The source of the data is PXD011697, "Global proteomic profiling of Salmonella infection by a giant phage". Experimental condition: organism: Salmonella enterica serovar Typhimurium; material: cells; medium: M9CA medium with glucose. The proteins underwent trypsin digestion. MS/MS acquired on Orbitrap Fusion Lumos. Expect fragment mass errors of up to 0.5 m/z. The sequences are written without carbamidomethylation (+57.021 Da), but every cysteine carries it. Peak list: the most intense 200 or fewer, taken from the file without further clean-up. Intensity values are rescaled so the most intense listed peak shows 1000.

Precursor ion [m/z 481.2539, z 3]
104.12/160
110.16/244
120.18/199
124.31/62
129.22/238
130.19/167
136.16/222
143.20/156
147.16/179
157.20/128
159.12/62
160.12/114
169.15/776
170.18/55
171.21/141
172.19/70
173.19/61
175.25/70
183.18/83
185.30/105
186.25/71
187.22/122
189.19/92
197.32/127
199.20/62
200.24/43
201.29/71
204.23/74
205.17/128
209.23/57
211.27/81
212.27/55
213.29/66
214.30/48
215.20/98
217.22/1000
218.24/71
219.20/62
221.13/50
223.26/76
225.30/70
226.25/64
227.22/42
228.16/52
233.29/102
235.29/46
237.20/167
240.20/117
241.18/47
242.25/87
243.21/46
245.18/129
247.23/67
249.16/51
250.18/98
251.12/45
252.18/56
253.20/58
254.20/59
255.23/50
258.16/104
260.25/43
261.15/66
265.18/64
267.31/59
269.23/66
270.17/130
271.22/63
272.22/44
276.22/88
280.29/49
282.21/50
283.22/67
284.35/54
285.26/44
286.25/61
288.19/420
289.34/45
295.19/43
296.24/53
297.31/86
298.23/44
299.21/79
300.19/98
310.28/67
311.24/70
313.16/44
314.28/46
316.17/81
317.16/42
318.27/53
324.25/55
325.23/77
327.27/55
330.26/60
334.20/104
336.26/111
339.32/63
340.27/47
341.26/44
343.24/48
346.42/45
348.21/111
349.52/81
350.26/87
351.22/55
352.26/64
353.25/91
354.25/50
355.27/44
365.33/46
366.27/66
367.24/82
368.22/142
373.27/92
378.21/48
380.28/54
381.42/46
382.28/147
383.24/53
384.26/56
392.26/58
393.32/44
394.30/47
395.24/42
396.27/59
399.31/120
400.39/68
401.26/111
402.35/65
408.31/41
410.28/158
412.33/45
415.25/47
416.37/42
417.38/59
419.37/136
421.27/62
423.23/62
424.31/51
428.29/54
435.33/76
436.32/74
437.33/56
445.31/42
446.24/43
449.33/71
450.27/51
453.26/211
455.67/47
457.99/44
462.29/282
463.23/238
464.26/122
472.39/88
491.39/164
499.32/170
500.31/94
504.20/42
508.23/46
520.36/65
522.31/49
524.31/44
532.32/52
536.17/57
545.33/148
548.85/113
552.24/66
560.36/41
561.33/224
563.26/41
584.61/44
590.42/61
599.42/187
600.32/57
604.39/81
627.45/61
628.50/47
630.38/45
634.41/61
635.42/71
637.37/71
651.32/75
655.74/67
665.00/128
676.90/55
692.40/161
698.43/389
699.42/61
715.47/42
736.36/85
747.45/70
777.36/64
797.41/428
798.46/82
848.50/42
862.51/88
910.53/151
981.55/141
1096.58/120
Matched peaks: 147.16 = y_1+; 276.22 = y_2+; 462.29 = y_3+; 561.33 = y_4+; 698.43 = y_5+; 797.41 = y_6+; 399.31 = y_6++; 910.53 = y_7+; 981.55 = y_8+; 1096.58 = y_9+; 548.85 = y_9++; 599.42 = y_10++; 665.00 = y_11++; 245.18 = b_2+; 532.32 = b_5+; 258.16 = y_2-H2O+; 217.22 = a_2+; 104.12 = imm. M; 110.16 = imm. H; 159.12 = imm. W; 699.42 = y_5+ iso1; 798.46 = y_6+ iso1
Sequence: IMTDAIVHVWEK
Confidence: secure, 99%
Not ruled out: none close
Modifications: none | Chemical formula: C66H104N16O18S | Explained intensity: 23% | Backbone bonds with an ion: 11 of 11 | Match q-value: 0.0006 | Order not shown by the fragments: none